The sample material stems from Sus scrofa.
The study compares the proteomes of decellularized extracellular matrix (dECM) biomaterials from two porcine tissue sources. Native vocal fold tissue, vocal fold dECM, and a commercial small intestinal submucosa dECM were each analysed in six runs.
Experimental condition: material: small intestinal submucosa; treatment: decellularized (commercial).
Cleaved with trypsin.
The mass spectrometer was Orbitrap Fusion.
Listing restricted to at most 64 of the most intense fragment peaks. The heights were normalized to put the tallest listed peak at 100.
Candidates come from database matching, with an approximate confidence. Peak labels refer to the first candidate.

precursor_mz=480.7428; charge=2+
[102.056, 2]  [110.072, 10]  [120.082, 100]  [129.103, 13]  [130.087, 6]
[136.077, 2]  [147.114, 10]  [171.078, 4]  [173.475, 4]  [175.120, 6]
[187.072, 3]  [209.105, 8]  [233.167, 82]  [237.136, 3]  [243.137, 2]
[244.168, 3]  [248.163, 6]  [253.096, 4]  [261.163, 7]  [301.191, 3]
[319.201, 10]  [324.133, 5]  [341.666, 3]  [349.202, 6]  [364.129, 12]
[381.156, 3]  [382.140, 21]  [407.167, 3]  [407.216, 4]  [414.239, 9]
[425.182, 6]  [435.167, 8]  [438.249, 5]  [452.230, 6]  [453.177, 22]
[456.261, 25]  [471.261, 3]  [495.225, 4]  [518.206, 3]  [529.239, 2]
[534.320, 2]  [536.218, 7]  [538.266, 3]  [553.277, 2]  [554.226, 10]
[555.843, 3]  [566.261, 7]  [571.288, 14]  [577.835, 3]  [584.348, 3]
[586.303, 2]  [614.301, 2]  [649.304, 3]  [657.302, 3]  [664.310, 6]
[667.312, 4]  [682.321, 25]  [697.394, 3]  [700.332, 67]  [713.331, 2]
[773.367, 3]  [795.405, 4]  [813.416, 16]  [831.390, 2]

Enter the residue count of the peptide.
The peptide has 8 residues.

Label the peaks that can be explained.
147.114 is y1 +K, 248.163 is y2 +T, 319.201 is y3 +A, 456.261 is y4 +H, 571.288 is y5 +D, 700.332 is y6 +E, 813.416 is y7 +I, 407.216 is y7++, 261.163 is b2 +FI, 713.331 is b6, 129.103 is y1-H2O, 130.087 is y1-NH3, 301.191 is y3-H2O, 438.249 is y4-H2O, 553.277 is y5-H2O, 682.321 is y6-H2O, 341.666 is y6-H2O++, 795.405 is y7-H2O, 233.167 is a2, 209.105 is int HA, 243.137 is int IE, 253.096 is int DH, 324.133 is int DHA, 364.129 is int EDH-H2O, 382.140 is int EDH, 425.182 is int DHAT, 453.177 is int EDHA, 495.225 is int IEDH, 102.056 is immonium E, 110.072 is immonium H, 120.082 is immonium F

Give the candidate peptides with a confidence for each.
FIEDHATK [99%]

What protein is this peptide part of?
Protein disulfide-isomerase (A0A8D0U721), residues 676 to 683 (not unique: other genes encoding it, 4).

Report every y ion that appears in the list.
y1, y2, y3, y4, y5, y6 and y7.

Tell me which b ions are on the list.
b2 and b6.

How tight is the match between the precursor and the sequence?
The calculated m/z equals 480.7429; accordingly, the error equals -0.2 ppm.